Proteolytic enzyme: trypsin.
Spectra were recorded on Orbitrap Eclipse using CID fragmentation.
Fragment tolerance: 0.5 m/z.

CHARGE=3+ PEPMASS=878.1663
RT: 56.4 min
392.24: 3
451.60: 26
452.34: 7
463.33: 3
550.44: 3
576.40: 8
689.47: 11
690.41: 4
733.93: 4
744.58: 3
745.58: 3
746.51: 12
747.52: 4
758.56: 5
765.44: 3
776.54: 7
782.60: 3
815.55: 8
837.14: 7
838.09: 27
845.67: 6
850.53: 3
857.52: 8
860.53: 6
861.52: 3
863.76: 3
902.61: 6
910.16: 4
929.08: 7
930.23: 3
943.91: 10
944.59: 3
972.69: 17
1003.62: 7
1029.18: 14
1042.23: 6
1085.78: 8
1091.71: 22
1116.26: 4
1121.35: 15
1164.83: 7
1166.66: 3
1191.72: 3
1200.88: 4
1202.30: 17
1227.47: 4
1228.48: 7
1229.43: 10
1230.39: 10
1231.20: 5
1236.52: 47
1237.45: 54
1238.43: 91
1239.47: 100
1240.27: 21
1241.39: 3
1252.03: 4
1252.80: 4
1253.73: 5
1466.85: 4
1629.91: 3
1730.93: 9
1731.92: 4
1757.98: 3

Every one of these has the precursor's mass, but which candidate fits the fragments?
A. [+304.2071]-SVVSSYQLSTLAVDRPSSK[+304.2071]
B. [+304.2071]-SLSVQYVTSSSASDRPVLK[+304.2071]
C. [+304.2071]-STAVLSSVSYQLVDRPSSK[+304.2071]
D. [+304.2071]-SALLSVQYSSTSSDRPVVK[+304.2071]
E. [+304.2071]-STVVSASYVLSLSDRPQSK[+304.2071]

D. Per candidate, the matched b and y ions number 5 for A, 5 for B, 7 for C, 27 for D and 4 for E.

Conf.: very high, 99%
Ion assignments: 392.24 -> b1, 463.33 -> b2, 550.44 -> y2, 576.40 -> b3, 689.47 -> b4, 733.93 -> y11^2+, 746.51 -> y4, 747.52 -> y4 iso1, 758.56 -> b5-H2O, 776.54 -> b5, 815.55 -> y12^2+, 902.61 -> y5, 929.08 -> y14^2+, 943.91 -> b15^2+, 972.69 -> y15^2+, 1003.62 -> b7, 1029.18 -> y16^2+, 1042.23 -> b17^2+, 1085.78 -> y17^2+, 1091.71 -> b18^2+, 1121.35 -> y18^2+, 1166.66 -> b8, 1191.72 -> y8, 1253.73 -> b9, 1466.85 -> y11, 1629.91 -> y12, 1730.93 -> b14, 1731.92 -> b14 iso1, 1757.98 -> y13